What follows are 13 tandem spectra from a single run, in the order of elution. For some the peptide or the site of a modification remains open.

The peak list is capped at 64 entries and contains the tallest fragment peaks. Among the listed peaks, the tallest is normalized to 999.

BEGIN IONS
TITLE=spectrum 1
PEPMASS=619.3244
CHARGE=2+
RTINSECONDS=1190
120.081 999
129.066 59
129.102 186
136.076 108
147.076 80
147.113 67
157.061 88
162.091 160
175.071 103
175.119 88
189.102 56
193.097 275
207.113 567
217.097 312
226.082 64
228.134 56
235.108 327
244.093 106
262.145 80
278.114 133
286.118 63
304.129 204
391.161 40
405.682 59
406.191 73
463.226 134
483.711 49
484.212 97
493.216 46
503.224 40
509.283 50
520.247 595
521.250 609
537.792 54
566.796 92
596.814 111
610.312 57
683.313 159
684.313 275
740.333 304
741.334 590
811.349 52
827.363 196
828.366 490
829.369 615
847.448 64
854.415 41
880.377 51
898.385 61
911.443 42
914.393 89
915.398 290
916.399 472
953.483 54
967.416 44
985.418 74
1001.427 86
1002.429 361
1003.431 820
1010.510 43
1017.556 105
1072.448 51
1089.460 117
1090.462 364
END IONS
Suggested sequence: (+57.02)-YGIDKDKVDK
P(correct): 30%
Peak assignments:
- 193.097: a1
- 129.102: y1-H2O
- 278.114: b2
- 136.076: imm. Y
- 1017.556: y9
- 147.113: y1
- 847.448: y7
- 509.283: y9(2+)

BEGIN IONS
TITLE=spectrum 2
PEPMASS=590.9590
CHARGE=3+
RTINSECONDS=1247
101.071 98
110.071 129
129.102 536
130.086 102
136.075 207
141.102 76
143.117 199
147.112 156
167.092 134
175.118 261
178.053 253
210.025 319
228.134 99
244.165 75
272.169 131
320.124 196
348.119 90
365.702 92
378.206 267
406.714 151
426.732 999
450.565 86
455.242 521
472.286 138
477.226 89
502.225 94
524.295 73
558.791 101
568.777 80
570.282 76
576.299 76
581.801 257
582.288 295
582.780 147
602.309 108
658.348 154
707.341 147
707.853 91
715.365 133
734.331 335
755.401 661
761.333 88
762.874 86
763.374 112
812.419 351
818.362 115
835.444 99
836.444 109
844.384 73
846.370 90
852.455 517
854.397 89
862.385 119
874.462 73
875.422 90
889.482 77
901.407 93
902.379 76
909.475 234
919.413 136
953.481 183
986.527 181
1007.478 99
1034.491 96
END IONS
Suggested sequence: KSND(+57.02)TSQTPPGETVPR
P(correct): 70%
Peak assignments:
- 426.732: y8(2+)
- 755.401: y7
- 852.455: y8
- 378.206: y7(2+)
- 175.118: y1
- 658.348: y6
- 472.286: y4
- 919.413: b8
- 272.169: y2
- 818.362: b7
- 228.134: y4-NH3(2+)
- 101.071: imm. Q
- 502.225: b4
- 901.407: b8-H2O
- 902.379: b8-NH3

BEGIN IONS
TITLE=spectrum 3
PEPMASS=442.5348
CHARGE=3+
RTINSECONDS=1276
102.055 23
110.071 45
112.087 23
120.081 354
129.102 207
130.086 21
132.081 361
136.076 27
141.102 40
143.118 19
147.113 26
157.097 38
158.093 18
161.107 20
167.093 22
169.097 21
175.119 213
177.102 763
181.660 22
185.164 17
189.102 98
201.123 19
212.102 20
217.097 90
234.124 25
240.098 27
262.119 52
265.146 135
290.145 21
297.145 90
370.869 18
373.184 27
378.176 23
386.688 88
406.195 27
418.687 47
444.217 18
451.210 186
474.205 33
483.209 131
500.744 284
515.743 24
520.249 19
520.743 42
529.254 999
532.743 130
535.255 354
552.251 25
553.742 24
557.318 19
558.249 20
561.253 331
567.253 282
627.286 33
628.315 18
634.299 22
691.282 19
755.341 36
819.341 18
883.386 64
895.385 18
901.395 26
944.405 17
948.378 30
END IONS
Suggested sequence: (+57.02)-FGVEQDRM(+15.99)DR
P(correct): 90%
Peak assignments:
- 529.254: y9-CH4SO(2+)
- 177.102: a1
- 120.081: imm. F
- 561.253: y9(2+)
- 500.744: y8-CH4SO(2+)
- 175.119: y1
- 451.210: y7-CH4SO(2+)
- 265.146: y4-CH4SO(2+)
- 483.209: y7(2+)
- 532.743: y8(2+)
- 297.145: y4(2+)
- 386.688: y6-CH4SO(2+)
- 262.119: b2
- 418.687: y6(2+)
- 474.205: y7-H2O(2+)
- 948.378: y7-NH3
- 373.184: y3-CH4SO
- 234.124: a2
- 552.251: y9-H2O(2+)
- 112.087: imm. R-NH3
- 102.055: imm. E
- 290.145: y2
- 691.282: y5-NH3
- 819.341: y6-NH3
- 158.093: y1-NH3

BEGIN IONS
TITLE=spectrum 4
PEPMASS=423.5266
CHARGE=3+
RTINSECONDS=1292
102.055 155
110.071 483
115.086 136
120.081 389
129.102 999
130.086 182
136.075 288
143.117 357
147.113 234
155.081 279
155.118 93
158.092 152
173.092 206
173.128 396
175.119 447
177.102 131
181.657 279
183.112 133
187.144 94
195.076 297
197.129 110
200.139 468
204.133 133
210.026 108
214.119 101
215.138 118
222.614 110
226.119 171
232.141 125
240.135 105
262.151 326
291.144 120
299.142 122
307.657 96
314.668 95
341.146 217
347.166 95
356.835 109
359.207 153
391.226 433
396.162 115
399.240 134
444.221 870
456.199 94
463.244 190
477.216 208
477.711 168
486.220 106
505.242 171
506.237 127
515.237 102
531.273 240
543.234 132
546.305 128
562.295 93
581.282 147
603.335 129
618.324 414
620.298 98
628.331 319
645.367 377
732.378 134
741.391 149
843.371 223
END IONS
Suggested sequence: EAPQDFHPD(+57.02)R
P(correct): 75%
Peak assignments:
- 444.221: y3
- 110.071: imm. H
- 175.119: y1
- 120.081: imm. F
- 843.371: y6
- 341.146: int PQD
- 477.216: y7-H2O(2+)
- 173.092: a2
- 477.711: y7-NH3(2+)
- 102.055: a1
- 158.092: y1-NH3
- 581.282: y4
- 291.144: y4(2+)
- 222.614: y3(2+)
- 356.835: y8(3+)
- 486.220: y7(2+)
- 347.166: y2

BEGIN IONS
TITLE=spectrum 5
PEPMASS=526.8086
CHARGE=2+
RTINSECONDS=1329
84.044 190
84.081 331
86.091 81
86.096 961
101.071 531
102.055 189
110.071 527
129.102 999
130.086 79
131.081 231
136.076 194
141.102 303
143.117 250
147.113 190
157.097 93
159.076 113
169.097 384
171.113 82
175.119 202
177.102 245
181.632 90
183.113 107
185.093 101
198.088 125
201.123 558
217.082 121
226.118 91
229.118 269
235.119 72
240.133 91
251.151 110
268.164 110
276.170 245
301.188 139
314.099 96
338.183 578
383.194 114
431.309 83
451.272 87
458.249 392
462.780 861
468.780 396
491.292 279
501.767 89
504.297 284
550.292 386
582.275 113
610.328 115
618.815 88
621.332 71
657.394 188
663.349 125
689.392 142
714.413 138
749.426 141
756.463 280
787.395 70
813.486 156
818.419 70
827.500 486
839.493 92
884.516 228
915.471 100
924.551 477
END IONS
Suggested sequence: (+57.02)-APAVDIKGPK
P(correct): 50%
Lower-ranked matches: APAVD(+57.02)IKGPK (15%); APAVDIK(+57.02)GPK (5%)
Localization is not certain.
Peak assignments for the leading candidate:
- 129.102: y1-H2O
- 86.096: imm. L/I
- 462.780: y9(2+)
- 101.071: a1
- 827.500: y8
- 924.551: y9
- 84.081: imm. K-NH3
- 756.463: y7
- 147.113: y1
- 657.394: y6
- 301.188: y3
- 383.194: int PAVD
- 268.164: int PAV
- 226.118: b2
- 130.086: y1-NH3

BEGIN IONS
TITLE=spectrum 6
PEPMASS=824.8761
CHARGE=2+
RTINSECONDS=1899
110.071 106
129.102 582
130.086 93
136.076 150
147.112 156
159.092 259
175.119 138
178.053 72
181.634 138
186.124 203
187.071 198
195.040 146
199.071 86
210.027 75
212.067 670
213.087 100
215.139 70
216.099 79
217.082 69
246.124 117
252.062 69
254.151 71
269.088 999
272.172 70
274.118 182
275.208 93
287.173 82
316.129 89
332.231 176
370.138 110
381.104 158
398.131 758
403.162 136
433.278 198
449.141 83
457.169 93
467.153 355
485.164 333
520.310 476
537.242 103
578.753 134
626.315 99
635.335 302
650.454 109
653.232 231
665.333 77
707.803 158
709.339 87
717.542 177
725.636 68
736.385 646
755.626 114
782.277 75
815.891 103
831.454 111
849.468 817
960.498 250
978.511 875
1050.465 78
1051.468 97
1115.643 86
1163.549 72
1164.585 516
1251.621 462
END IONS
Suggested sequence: N(-17.03)NGESWELTDSTGKK
P(correct): 35%
Lower-ranked matches: NN(-17.03)GESWELTDSTGKK (35%)
Localization is not certain.
Peak assignments for the leading candidate:
- 269.088: b3
- 978.511: y9
- 849.468: y8
- 398.131: b4
- 212.067: b2
- 736.385: y7
- 129.102: y1-H2O
- 1164.585: y10
- 520.310: y5
- 1251.621: y11
- 467.153: b5-H2O
- 485.164: b5
- 635.335: y6
- 159.092: imm. W
- 960.498: y9-H2O
- 653.232: b6-H2O
- 186.124: int GK
- 187.071: int GE
- 433.278: y4
- 274.118: int SW
- 332.231: y3
- 381.104: b4-NH3
- 147.112: y1
- 195.040: b2-NH3
- 403.162: int ESW
- 246.124: int SW-CO
- 831.454: y8-H2O
- 370.138: a4
- 626.315: y11(2+)
- 457.169: a5
- 130.086: y1-NH3
- 275.208: y2
- 316.129: int WE
- 199.071: int ES-H2O
- 287.173: int TGK
- 782.277: b7-H2O
- 215.139: int LT
- 252.062: b3-NH3
- 217.082: int ES

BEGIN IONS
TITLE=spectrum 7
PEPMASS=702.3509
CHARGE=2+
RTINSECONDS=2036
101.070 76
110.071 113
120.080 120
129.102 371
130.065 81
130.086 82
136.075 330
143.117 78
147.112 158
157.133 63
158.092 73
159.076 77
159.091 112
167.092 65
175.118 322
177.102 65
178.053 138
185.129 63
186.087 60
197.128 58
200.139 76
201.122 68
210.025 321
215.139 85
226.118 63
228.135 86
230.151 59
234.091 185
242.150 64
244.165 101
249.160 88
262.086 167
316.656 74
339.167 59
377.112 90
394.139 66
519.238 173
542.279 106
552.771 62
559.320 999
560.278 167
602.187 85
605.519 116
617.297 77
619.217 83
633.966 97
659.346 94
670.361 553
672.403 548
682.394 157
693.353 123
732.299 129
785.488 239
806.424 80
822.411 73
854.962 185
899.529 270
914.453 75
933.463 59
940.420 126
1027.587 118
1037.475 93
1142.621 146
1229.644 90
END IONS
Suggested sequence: (+43.01)-MSDQNIIPSVTR
P(correct): 80%
Peak assignments:
- 559.320: y5
- 672.403: y6
- 175.118: y1
- 899.529: y8
- 785.488: y7
- 234.091: a2
- 262.086: b2
- 1142.621: y10
- 732.299: b6
- 693.353: parent-H2O(2+)
- 1027.587: y9
- 377.112: b3
- 1229.644: y11
- 602.187: b5-NH3
- 619.217: b5
- 101.070: imm. Q
- 158.092: y1-NH3

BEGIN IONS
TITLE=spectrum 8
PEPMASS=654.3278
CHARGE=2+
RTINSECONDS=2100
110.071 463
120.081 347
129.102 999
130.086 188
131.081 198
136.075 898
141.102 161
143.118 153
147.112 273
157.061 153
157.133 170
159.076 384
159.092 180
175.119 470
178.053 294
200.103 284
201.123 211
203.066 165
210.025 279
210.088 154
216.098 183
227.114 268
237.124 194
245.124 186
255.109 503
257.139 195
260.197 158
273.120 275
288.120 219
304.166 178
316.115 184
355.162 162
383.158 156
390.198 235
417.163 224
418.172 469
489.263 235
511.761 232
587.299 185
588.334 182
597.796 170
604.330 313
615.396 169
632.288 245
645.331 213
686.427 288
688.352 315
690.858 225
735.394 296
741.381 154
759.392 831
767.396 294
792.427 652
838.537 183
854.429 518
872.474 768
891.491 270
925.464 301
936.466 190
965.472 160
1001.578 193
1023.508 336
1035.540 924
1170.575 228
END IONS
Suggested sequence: TGEEVGFVVD(+57.02)AK
P(correct): 75%
Peak assignments:
- 129.102: y1-H2O
- 792.427: y7
- 159.076: b2
- 120.081: imm. F
- 735.394: y6
- 147.112: y1
- 891.491: y8
- 390.198: y3
- 489.263: y4
- 417.163: b4
- 288.120: b3
- 645.331: parent-H2O(2+)
- 201.123: y2-NH3
- 131.081: a2
- 130.086: y1-NH3
- 316.115: int GEE
- 588.334: y5
- 304.166: int VGF

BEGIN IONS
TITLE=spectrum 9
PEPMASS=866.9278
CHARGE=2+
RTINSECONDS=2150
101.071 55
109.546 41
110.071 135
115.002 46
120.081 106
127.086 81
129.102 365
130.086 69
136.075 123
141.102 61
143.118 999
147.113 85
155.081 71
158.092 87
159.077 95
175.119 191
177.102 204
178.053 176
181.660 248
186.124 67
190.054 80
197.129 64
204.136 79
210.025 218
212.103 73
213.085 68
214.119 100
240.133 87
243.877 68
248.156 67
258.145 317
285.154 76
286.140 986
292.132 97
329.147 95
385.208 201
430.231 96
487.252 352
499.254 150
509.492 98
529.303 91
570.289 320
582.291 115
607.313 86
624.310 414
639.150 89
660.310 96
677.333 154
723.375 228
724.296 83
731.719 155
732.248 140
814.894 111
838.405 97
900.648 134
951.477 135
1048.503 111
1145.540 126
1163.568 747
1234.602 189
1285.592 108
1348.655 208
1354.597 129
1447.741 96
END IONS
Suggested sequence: (+57.02)-LDVNAPDIDVHGPEGK
P(correct): 65%
Lower-ranked matches: LD(+57.02)VNAPDIDVHGPEGK (10%)
Localization is not certain.
Peak assignments for the leading candidate:
- 143.118: a1
- 286.140: b2
- 1163.568: y11
- 624.310: y6
- 129.102: y1-H2O
- 487.252: y5
- 570.289: b5
- 258.145: a2
- 723.375: y7
- 1348.655: y13
- 385.208: b3
- 1234.602: y12
- 499.254: b4
- 110.071: imm. H
- 582.291: y11(2+)
- 1048.503: y10-H2O
- 214.119: int VN
- 838.405: y8
- 430.231: y4
- 329.147: int DVN
- 147.113: y1
- 127.086: int GP-CO
- 204.136: y2
- 285.154: int VNA
- 155.081: int GP
- 130.086: y1-NH3
- 213.085: int PD
- 186.124: y2-H2O

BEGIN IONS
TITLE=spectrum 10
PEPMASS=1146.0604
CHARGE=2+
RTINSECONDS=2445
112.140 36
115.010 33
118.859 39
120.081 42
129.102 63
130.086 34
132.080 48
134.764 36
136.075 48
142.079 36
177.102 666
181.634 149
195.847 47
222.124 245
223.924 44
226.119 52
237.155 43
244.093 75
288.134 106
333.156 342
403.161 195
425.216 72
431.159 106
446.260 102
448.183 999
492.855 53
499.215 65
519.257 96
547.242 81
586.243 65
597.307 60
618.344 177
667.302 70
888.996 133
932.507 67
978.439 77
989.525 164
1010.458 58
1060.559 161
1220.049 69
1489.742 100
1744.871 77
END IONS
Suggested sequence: (+57.02)-FQDVPSAGGESVAGGGTVATALDK
P(correct): 40%
Peak assignments:
- 448.183: b3
- 177.102: a1
- 333.156: b2
- 618.344: y6
- 989.525: y11
- 1060.559: y12
- 431.159: b3-NH3
- 446.260: y4
- 1489.742: y17
- 519.257: a4
- 547.242: b4
- 1744.871: y20
- 244.093: int QD
- 932.507: y10
- 499.215: int PSAGGE
- 129.102: y1-H2O
- 120.081: imm. F
- 130.086: y1-NH3

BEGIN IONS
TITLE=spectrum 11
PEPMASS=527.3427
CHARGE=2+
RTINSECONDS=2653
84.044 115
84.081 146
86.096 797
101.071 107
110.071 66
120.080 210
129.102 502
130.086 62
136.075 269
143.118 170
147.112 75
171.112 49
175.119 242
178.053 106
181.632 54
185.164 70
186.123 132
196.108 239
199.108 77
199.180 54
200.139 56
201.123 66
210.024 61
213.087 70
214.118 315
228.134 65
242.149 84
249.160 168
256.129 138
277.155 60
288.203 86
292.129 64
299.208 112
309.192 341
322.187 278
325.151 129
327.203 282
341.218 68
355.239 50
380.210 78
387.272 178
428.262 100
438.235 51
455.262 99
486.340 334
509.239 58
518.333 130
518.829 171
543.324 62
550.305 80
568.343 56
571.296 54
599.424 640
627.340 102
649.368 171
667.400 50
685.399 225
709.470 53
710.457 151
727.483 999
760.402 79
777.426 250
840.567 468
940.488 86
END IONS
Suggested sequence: (+27.99)-GKLQLVVLR
P(correct): 85%
Peak assignments:
- 727.483: y6
- 86.096: imm. L/I
- 599.424: y5
- 840.567: y7
- 309.192: b3-H2O
- 486.340: y4
- 214.118: b2
- 327.203: b3
- 175.119: y1
- 196.108: b2-H2O
- 387.272: y3
- 518.829: parent-NH3(2+)
- 710.457: y6-NH3
- 84.081: imm. K-NH3
- 186.123: a2
- 518.333: parent-H2O(2+)
- 84.044: imm. Q-NH3
- 299.208: a3
- 101.071: imm. Q
- 455.262: b4
- 288.203: y2
- 242.149: int LQ
- 341.218: int QLV
- 228.134: b4(2+)
- 568.343: b5
- 438.235: b4-NH3

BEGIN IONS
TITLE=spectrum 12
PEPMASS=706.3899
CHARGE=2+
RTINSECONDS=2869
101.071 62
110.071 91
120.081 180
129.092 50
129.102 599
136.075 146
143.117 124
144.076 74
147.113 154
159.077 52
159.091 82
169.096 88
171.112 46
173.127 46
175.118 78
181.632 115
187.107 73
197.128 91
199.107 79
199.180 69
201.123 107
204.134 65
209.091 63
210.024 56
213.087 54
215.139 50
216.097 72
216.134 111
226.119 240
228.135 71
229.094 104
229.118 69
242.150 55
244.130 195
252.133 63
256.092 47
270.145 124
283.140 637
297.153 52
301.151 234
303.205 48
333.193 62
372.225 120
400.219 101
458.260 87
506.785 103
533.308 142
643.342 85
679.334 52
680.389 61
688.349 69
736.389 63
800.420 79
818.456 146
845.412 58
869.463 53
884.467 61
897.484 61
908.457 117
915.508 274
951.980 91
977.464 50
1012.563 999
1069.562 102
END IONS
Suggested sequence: (+57.02)-VSGVPPPQIFWK
P(correct): 70%
Peak assignments:
- 1012.563: y8
- 283.140: b3-H2O
- 129.102: a1
- 915.508: y7
- 226.119: b2-H2O
- 301.151: b3
- 244.130: b2
- 120.081: imm. F
- 147.113: y1
- 818.456: y6
- 533.308: int PPPQI
- 372.225: a4
- 216.134: a2
- 506.785: y8(2+)
- 400.219: b4
- 197.128: int VP
- 458.260: y7(2+)
- 159.091: imm. W
- 333.193: y2
- 101.071: imm. Q
- 242.150: int QI

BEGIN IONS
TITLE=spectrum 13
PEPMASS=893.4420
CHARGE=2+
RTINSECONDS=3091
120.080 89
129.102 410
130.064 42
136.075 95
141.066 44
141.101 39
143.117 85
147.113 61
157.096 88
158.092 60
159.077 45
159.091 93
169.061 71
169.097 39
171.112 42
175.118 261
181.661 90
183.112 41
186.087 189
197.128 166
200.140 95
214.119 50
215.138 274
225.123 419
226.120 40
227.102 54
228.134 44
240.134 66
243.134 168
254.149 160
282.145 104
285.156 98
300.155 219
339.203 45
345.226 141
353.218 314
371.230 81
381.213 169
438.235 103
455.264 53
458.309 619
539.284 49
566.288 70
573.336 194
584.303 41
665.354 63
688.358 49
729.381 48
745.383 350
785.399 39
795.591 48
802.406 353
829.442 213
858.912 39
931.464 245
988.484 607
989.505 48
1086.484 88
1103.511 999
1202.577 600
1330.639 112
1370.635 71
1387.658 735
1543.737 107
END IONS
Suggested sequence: ELGVGQVDWGD(+57.02)DLGLR
P(correct): 70%
Peak assignments:
- 1103.511: y9
- 1387.658: y12
- 458.309: y4
- 988.484: y8
- 1202.577: y10
- 225.123: b2-H2O
- 129.102: int GV-CO
- 802.406: y7
- 745.383: y6
- 215.138: a2
- 175.118: y1
- 300.155: b3
- 573.336: y5
- 186.087: int GQ
- 381.213: b4-H2O
- 243.134: b2
- 345.226: y3
- 1330.639: y11
- 1543.737: y14
- 282.145: b3-H2O
- 438.235: b5-H2O
- 285.156: int VGQ
- 200.140: int QV-CO
- 159.091: imm. W
- 1086.484: y9-NH3
- 157.096: int GV
- 143.117: int LG-CO
- 1370.635: y12-NH3
- 566.288: b6-H2O
- 158.092: y1-NH3
- 214.119: int GVG
- 228.134: int QV
- 171.112: int LG
- 584.303: b6

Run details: The sample material stems from Mus musculus. The sample: material: keratinocytes; genotype: Cre-inducible TurboID-MAP3K1 transgenic. Proteins were proteolysed with trypsin. The spectra come from Orbitrap Eclipse, and fragmentation was by HCD.